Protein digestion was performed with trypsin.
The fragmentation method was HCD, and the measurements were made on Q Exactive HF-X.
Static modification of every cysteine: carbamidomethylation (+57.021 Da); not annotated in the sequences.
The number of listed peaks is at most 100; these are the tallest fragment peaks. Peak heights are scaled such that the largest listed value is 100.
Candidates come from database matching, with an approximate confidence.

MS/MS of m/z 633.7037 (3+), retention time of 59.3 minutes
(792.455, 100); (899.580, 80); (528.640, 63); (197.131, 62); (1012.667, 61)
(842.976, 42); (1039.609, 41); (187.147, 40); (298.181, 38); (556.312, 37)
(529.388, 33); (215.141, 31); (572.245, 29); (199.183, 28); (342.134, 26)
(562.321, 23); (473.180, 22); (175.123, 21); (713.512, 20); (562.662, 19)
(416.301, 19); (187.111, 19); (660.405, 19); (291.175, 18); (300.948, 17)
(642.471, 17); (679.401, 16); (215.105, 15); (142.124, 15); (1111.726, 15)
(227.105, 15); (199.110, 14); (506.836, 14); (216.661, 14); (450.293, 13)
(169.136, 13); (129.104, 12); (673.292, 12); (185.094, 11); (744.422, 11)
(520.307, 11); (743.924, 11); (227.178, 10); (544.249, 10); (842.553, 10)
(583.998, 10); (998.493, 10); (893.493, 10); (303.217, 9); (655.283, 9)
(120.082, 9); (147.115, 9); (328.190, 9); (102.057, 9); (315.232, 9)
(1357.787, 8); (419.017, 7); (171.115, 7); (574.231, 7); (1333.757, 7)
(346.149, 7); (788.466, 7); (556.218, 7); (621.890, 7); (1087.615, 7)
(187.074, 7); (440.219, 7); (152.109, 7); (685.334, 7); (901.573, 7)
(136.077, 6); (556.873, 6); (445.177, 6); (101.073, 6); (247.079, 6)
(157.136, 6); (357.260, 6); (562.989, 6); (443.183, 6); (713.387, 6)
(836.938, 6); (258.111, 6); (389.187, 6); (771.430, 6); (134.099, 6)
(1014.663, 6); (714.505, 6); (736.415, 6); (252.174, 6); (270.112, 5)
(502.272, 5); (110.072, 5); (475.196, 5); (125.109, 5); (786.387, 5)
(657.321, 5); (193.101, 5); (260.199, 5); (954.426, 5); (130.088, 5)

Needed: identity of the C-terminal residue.
Arginine, i.e. R.

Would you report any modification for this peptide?
No modification to report.

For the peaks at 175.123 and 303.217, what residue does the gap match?
The residue mass of lysine (K) is 128.095, which matches the gap of 128.094.

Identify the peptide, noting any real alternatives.
LTTPEDMLIGEAVLLKR (0.99)

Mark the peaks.
175.123: y1; 303.217: y2; 152.109: y2^2; 416.301: y3; 529.388: y4; 1111.726: y10; 621.890: y11^2; 1357.787: y12; 679.401: y12^2; 743.924: y13^2; 792.455: y14^2; 528.640: y14^3; 842.976: y15^2; 562.321: y15^3; 893.493: y16^2; 215.141: b2; 657.321: b6; 197.131: b2-H2O; 298.181: b3-H2O; 187.147: a2; 258.111: int GEA; 342.134: int PED; 443.183: int TPED; 102.057: imm E; 744.422: y13^2 iso1